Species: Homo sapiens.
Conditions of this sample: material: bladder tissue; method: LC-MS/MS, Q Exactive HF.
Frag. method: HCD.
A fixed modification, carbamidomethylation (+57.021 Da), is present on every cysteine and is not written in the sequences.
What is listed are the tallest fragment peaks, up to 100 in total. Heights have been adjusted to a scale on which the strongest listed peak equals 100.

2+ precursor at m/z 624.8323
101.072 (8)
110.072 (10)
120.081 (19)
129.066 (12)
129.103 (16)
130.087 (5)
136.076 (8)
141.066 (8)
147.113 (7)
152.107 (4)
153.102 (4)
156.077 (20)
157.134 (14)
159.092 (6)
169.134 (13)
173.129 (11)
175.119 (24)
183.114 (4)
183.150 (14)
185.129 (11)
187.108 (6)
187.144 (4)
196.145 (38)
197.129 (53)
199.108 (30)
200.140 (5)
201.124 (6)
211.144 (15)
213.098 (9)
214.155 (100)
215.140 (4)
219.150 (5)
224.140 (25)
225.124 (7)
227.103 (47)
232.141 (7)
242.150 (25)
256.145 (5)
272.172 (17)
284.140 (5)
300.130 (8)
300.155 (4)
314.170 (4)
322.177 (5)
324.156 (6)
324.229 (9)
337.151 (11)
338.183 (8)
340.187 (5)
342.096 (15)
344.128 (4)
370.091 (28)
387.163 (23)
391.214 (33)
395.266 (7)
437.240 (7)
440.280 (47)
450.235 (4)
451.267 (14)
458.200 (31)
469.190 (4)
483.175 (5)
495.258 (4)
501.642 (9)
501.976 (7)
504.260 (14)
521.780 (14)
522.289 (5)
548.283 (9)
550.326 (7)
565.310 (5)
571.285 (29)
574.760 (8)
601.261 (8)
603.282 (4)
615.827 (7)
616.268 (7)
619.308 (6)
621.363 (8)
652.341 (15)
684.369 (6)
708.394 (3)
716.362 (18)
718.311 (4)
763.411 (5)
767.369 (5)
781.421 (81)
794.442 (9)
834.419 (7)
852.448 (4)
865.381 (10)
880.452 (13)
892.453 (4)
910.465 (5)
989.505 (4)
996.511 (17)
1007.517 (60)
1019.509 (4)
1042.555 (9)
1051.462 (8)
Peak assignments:
214.16  a2
781.42  y8
1007.52  y10
391.21  y8(2+)
458.20  y5
571.29  y6
224.14  b2-18
242.15  b2
387.16  y4
156.08  y1
504.26  y10(2+)
110.07  imm H
324.23  internal PLL
213.10  y2
300.13  y3
101.07  a1
621.36  internal PEPLLA
437.24  internal LPEP
225.12  b2-17
395.27  internal PLLA
550.33  internal PEPLL
615.83  prec-18(2+)
684.37  y7
324.16  internal PEP
763.41  y8-18
322.18  b3-17
340.19  internal LPE
910.47  y9
495.26  y10-18(2+)
989.51  y10-18
450.24  b4-18
892.45  y9-18
Peptide matches:
  QLPEPLLASSGH | secure
Modified residues: none
Chemical formula: C55H89N15O18
Calculated monoisotopic mass: 1247.6510 Da
Intensity explained: 43%
Protein: CCAAT/enhancer-binding protein beta (CEBPB, P17676)
Position in protein: 333-344
Taxon: Homo sapiens
Neutral mass: 1247.650 Da
Residues the ladder does not order: Q1-L2